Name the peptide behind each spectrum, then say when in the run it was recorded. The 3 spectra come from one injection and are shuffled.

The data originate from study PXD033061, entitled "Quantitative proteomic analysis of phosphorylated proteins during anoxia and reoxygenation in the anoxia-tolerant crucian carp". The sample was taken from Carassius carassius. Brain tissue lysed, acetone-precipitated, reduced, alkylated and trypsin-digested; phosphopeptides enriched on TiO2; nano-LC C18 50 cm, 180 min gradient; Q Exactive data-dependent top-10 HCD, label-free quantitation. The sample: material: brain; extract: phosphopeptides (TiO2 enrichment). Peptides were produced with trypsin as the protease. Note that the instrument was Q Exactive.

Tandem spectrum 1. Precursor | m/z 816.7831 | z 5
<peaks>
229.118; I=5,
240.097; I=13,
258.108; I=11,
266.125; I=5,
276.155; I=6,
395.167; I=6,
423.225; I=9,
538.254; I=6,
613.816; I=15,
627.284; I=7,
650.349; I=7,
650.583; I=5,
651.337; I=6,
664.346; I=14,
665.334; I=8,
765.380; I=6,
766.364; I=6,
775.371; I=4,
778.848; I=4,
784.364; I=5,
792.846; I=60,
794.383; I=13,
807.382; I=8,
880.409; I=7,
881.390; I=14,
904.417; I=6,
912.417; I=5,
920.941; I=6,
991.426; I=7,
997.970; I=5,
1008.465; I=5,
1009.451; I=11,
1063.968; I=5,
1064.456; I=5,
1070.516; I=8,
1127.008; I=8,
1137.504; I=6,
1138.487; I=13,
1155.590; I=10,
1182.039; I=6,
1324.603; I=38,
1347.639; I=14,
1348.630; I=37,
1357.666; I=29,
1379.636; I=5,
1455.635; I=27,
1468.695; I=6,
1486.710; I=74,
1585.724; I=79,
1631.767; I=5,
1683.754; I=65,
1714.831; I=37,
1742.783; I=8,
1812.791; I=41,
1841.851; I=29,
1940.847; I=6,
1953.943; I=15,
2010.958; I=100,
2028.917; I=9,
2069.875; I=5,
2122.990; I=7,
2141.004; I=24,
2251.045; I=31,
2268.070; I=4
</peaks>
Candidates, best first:
#1 AGS(ph)LHKHELAEAMEVEQEGLVEHQPLEQDDLNFEK | confident
Marked peaks:
<peaks>
229.118; I=5 [EV internal],
240.097; I=13 [EQ-H2O internal],
258.108; I=11 [EQ internal],
266.125; I=5 [HQ internal],
276.155; I=6 [y2],
395.167; I=6 [EHQ internal],
423.225; I=9 [y3],
538.254; I=6 [y13+++],
613.816; I=15 [b12-H3PO4++],
627.284; I=7 [b11++],
650.349; I=7 [y5],
650.583; I=5 [?],
651.337; I=6 [?],
664.346; I=14 [?],
665.334; I=8 [?],
765.380; I=6 [y6],
766.364; I=6 [?],
775.371; I=4 [?],
778.848; I=4 [?],
784.364; I=5 [?],
792.846; I=60 [b14++],
794.383; I=13 [?],
807.382; I=8 [?],
880.409; I=7 [y7],
881.390; I=14 [?],
904.417; I=6 [?],
912.417; I=5 [y15-NH3++],
920.941; I=6 [y15++],
991.426; I=7 [y8-NH3],
997.970; I=5 [?],
1008.465; I=5 [y8],
1009.451; I=11 [?],
1063.968; I=5 [b19++],
1064.456; I=5 [?],
1070.516; I=8 [y18++],
1127.008; I=8 [?],
1137.504; I=6 [y9],
1138.487; I=13 [?],
1155.590; I=10 [b11-H3PO4],
1182.039; I=6 [?],
1324.603; I=38 [b12],
1347.639; I=14 [y11],
1348.630; I=37 [?],
1357.666; I=29 [b13-H3PO4],
1379.636; I=5 [?],
1455.635; I=27 [b13],
1468.695; I=6 [?],
1486.710; I=74 [b14-H3PO4],
1585.724; I=79 [?],
1631.767; I=5 [?],
1683.754; I=65 [b15],
1714.831; I=37 [b16-H3PO4],
1742.783; I=8 [?],
1812.791; I=41 [b16],
1841.851; I=29 [?],
1940.847; I=6 [b17],
1953.943; I=15 [y16],
2010.958; I=100 [y17],
2028.917; I=9 [b19-H3PO4],
2069.875; I=5 [b18],
2122.990; I=7 [y18-NH3],
2141.004; I=24 [?],
2251.045; I=31 [y19-NH3],
2268.070; I=4 [y19]
</peaks>
RT: 109.2 min

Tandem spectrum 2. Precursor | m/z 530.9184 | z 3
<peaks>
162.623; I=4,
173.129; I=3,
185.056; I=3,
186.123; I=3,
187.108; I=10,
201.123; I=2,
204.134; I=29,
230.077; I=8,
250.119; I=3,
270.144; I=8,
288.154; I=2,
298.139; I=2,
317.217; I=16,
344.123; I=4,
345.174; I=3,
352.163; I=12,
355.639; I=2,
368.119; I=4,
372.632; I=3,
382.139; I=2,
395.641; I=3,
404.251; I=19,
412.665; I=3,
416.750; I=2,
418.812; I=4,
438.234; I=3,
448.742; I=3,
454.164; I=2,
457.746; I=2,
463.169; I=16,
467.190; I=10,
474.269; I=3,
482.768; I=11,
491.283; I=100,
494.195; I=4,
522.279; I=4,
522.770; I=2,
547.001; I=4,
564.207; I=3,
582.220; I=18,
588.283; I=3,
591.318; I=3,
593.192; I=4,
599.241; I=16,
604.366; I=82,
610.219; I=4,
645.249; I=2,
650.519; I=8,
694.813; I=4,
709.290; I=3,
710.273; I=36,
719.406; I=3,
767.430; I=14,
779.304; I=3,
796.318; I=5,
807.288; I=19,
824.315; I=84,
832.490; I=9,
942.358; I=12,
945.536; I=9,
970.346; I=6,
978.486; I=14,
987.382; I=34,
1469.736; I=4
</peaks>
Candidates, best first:
#1 DVHDDQNYLSSLGK | confident
Marked peaks:
<peaks>
162.623; I=4 [?],
173.129; I=3 [LS-CO internal],
185.056; I=3 [?],
186.123; I=3 [y2-H2O],
187.108; I=10 [a2],
201.123; I=2 [LS internal],
204.134; I=29 [y2],
230.077; I=8 [?],
250.119; I=3 [?],
270.144; I=8 [LSS-H2O internal],
288.154; I=2 [LSS internal],
298.139; I=2 [?],
317.217; I=16 [y3],
344.123; I=4 [?],
345.174; I=3 [SSLG internal],
352.163; I=12 [b3],
355.639; I=2 [b6++],
368.119; I=4 [HDD internal],
372.632; I=3 [?],
382.139; I=2 [?],
395.641; I=3 [?],
404.251; I=19 [y4],
412.665; I=3 [b7++],
416.750; I=2 [?],
418.812; I=4 [?],
438.234; I=3 [?],
448.742; I=3 [?],
454.164; I=2 [?],
457.746; I=2 [?],
463.169; I=16 [?],
467.190; I=10 [b4],
474.269; I=3 [?],
482.768; I=11 [?],
491.283; I=100 [y5],
494.195; I=4 [b8++],
522.279; I=4 [?],
522.770; I=2 [?],
547.001; I=4 [?],
564.207; I=3 [b5-H2O],
582.220; I=18 [b5],
588.283; I=3 [?],
591.318; I=3 [?],
593.192; I=4 [?],
599.241; I=16 [?],
604.366; I=82 [y6],
610.219; I=4 [?],
645.249; I=2 [?],
650.519; I=8 [?],
694.813; I=4 [?],
709.290; I=3 [?],
710.273; I=36 [b6],
719.406; I=3 [?],
767.430; I=14 [y7],
779.304; I=3 [?],
796.318; I=5 [a7],
807.288; I=19 [b7-NH3],
824.315; I=84 [b7],
832.490; I=9 [?],
942.358; I=12 [?],
945.536; I=9 [?],
970.346; I=6 [b8-NH3],
978.486; I=14 [?],
987.382; I=34 [b8],
1469.736; I=4 [?]
</peaks>
RT: 65.5 min

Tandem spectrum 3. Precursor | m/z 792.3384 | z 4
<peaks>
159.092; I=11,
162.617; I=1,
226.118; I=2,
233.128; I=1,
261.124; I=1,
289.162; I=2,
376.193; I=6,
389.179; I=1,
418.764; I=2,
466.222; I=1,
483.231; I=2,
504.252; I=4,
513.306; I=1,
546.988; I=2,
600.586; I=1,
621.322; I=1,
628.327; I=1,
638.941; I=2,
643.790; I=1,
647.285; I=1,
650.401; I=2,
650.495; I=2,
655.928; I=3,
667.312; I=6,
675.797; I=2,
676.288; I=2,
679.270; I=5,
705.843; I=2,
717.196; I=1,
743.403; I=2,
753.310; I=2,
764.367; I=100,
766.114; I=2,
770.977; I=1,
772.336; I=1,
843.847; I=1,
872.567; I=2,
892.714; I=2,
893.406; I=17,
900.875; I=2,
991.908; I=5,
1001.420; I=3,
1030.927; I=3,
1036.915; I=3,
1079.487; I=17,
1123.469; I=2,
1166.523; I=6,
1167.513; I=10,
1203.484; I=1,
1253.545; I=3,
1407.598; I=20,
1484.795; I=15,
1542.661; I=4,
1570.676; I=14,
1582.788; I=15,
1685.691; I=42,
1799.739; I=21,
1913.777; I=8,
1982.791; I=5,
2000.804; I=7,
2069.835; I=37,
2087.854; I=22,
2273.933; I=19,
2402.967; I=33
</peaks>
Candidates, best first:
#1 GRPGDRYESMSGGGYDNNSSWEPYQSGGR | confident
Marked peaks:
<peaks>
159.092; I=11 [Imm-W],
162.617; I=1 [?],
226.118; I=2 [?],
233.128; I=1 [PY-CO internal],
261.124; I=1 [PY internal],
289.162; I=2 [y3],
376.193; I=6 [y4],
389.179; I=1 [PYQ internal],
418.764; I=2 [?],
466.222; I=1 [b8++],
483.231; I=2 [b5],
504.252; I=4 [y5],
513.306; I=1 [?],
546.988; I=2 [?],
600.586; I=1 [b17+++],
621.322; I=1 [b6-H2O],
628.327; I=1 [?],
638.941; I=2 [?],
643.790; I=1 [?],
647.285; I=1 [b12++],
650.401; I=2 [?],
650.495; I=2 [?],
655.928; I=3 [?],
667.312; I=6 [y6],
675.797; I=2 [b13++],
676.288; I=2 [?],
679.270; I=5 [?],
705.843; I=2 [?],
717.196; I=1 [?],
743.403; I=2 [?],
753.310; I=2 [?],
764.367; I=100 [y7],
766.114; I=2 [?],
770.977; I=1 [?],
772.336; I=1 [?],
843.847; I=1 [?],
872.567; I=2 [?],
892.714; I=2 [?],
893.406; I=17 [y8],
900.875; I=2 [?],
991.908; I=5 [b19-H2O++],
1001.420; I=3 [?],
1030.927; I=3 [?],
1036.915; I=3 [?],
1079.487; I=17 [y9],
1123.469; I=2 [?],
1166.523; I=6 [y10],
1167.513; I=10 [?],
1203.484; I=1 [?],
1253.545; I=3 [y11],
1407.598; I=20 [b14],
1484.795; I=15 [?],
1542.661; I=4 [?],
1570.676; I=14 [b15],
1582.788; I=15 [?],
1685.691; I=42 [b16],
1799.739; I=21 [b17],
1913.777; I=8 [b18],
1982.791; I=5 [b19-H2O],
2000.804; I=7 [b19],
2069.835; I=37 [b20-H2O],
2087.854; I=22 [b20],
2273.933; I=19 [b21],
2402.967; I=33 [b22]
</peaks>
RT: 58.5 min